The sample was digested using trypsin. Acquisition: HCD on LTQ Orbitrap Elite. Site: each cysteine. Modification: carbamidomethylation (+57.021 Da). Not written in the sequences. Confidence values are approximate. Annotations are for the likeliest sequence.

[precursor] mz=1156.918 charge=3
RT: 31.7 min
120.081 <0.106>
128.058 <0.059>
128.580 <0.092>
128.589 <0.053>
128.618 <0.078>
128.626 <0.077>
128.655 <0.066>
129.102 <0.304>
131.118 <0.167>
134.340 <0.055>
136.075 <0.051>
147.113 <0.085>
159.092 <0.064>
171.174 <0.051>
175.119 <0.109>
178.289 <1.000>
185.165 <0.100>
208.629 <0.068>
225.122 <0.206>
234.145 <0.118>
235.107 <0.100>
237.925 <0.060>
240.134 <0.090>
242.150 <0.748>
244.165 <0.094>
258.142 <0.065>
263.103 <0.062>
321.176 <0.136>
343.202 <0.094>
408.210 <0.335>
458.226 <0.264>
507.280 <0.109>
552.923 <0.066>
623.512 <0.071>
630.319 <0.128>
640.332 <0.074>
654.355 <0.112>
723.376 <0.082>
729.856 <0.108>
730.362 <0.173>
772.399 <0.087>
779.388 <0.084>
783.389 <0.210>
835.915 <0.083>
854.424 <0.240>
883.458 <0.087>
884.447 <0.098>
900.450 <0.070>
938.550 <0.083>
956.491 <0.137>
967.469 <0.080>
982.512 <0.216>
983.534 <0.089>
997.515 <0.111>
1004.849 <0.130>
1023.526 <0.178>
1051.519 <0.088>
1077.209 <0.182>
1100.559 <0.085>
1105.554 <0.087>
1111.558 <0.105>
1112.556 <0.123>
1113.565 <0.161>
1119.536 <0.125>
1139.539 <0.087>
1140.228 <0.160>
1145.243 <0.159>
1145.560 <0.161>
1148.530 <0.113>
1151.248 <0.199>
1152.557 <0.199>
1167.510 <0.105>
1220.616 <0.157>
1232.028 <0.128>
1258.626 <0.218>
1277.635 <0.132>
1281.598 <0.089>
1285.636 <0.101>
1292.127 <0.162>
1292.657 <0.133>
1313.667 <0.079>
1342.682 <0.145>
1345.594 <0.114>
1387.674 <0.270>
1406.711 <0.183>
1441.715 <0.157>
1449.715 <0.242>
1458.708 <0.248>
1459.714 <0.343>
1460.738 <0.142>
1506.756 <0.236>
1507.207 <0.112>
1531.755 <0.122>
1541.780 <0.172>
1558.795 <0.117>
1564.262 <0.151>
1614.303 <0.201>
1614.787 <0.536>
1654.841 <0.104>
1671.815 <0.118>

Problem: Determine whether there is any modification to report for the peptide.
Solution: None.

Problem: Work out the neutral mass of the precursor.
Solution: First m/z − 1.00728, then × 3: 3467.732 Da.

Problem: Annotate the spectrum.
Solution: {"F immonium": 120.08, "y(1)-H2O": 129.10, "y(1)": 147.11, "b(2)-NH3": 225.12, "y(2)": 234.15, "b(2)": 242.15, "y(3)": 321.18, "b(3)": 343.20, "y(4)": 408.21, "b(4)": 458.23, "y(5)": 507.28, "b(6)-H2O": 640.33, "y(6)": 654.36, "y(13)(2+)": 729.86, "y(13)(2+) iso1": 730.36, "y(14)(2+)": 779.39, "y(7)": 783.39, "y(8)": 854.42, "b(8)": 900.45, "b(16)(2+)": 956.49, "y(9)": 982.51, "b(17)-NH3(2+)": 997.52, "y(10)": 1111.56, "y(10) iso1": 1112.56, "y(10) iso2": 1113.57, "precursor-NH3(3+)": 1151.25, "y(21)(2+)": 1220.62, "y(11)": 1258.63, "y(12)": 1387.67, "y(25)(2+)": 1449.72, "y(13)": 1458.71, "y(13) iso1": 1459.71, "b(13)": 1541.78, "y(28)(2+)": 1614.30, "b(14)": 1654.84}

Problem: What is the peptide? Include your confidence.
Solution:
1) LQTDISELENRELLEQVAEFEKAEFVSSSK (0.99)

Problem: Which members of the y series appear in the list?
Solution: y1, y2, y3, y4, y5, y6, y7, y8, y9, y10, y11, y12, y13, y14, y21, y25 and y28.

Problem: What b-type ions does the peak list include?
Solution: b2, b3, b4, b8, b13, b14 and b16.

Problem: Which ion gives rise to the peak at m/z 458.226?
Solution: The identity of the m/z 458.226 peak is b(4): the first 4 residues (LQTD), charge 1+.

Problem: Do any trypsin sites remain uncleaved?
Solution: Missed sites: 2, after R11 and K22.